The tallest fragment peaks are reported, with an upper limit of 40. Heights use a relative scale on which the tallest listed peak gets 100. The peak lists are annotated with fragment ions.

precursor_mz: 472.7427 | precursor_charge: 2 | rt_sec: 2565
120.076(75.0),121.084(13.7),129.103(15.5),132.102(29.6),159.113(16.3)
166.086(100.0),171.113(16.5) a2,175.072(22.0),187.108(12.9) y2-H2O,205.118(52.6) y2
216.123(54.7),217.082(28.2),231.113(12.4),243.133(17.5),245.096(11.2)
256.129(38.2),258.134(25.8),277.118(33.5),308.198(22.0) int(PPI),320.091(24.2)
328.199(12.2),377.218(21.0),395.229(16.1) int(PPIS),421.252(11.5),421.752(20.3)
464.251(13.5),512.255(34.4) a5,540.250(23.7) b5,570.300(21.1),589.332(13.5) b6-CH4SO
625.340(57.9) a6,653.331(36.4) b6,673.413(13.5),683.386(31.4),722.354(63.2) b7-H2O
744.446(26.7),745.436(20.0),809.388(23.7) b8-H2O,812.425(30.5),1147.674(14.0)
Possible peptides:
- TPM(+15.99)PPISSV (confidence 90%)
Molecular formula: C41H69N9O14S
Intensity explained: 33%
Bonds covered: 3 of 8
Protein match: Centromere/kinetochore protein zw10 homolog (ZW10, O43264)
Protein's organism: Homo sapiens

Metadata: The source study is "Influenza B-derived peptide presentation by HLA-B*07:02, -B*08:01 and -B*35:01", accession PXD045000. Sample origin: Homo sapiens. Data were acquired on peptides that had not been treated with a protease. Spectra from Q Exactive.